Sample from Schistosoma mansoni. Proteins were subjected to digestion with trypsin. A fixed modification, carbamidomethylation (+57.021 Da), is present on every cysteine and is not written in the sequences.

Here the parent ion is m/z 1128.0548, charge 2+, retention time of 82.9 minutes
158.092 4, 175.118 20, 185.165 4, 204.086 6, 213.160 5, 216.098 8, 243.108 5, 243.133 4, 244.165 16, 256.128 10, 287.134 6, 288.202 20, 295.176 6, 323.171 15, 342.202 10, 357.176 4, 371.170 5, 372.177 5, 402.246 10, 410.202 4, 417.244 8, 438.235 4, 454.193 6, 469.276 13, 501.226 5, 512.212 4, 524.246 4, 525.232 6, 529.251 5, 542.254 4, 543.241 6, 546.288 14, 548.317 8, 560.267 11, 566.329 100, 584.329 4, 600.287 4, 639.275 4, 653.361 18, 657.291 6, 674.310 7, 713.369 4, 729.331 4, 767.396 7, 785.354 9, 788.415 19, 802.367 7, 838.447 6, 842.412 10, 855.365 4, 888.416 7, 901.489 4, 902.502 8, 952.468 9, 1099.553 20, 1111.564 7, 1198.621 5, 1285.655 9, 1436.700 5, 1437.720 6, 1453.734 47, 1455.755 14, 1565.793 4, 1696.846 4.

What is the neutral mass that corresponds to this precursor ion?
By the relation M = (m/z − 1.00728) × 2, M is 2254.095 Da.

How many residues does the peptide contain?
23 amino acid residues.

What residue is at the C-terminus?
K = lysine.

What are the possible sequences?
SSVTNANQPASVFNANSPPGAPK
Reliability: almost certain

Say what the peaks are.
244.165 y2 +PK; 469.276 y5 +PGA; 566.329 y6 +P; 653.361 y7 +S; 838.447 y9 +AN; 1099.553 y11 +FN; 1198.621 y12 +V; 1285.655 y13 +S; 1453.734 y15 +PA; 560.267 b6; 674.310 b7 +N; 802.367 b8 +Q; 256.128 b3-H2O; 357.176 b4-H2O; 542.254 b6-H2O; 543.241 b6-NH3; 216.098 int(TN); 243.108 int(NQ); 287.134 int(TNA); 323.171 int(PPGA)

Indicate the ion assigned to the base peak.
m/z 566.329 represents y6, namely the last 6 residues (PPGAPK), charge 1+.

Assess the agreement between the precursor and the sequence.
We calculate m/z 1128.0562, so the error is -1.2 ppm.

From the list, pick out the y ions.
y2, y5, y6, y7, y9, y11, y12, y13 and y15.